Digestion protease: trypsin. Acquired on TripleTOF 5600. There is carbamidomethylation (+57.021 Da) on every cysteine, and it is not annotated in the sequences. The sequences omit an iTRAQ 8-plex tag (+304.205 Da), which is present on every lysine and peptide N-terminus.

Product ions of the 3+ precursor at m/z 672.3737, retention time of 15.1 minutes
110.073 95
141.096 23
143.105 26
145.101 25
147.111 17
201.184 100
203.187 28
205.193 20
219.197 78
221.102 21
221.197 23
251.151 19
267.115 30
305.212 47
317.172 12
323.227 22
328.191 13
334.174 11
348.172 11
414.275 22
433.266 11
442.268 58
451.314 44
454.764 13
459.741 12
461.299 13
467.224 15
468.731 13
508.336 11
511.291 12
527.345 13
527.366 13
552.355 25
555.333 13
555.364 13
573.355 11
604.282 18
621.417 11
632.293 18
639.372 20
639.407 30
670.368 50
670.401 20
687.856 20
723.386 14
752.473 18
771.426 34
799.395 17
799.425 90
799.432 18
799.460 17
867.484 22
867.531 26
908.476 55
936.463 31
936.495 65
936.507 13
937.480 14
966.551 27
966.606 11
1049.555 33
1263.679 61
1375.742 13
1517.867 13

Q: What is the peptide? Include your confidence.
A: HLDEHLVDISTK 0.99

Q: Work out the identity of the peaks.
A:
110.073 → immonium H
305.212 → tag ion
414.275 → a1
442.268 → b1
451.314 → y1
459.741 → b5-H2O(2+)
527.366 → a2
552.355 → y2
555.364 → b2
639.407 → y3
723.386 → b10-H2O(2+)
752.473 → y4
771.426 → a4
799.425 → b4
936.495 → b5
1049.555 → b6
1263.679 → b8

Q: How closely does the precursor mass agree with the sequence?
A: Theory gives m/z 672.3842; the error is then -15.7 ppm.

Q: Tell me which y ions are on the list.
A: y1, y2, y3 and y4.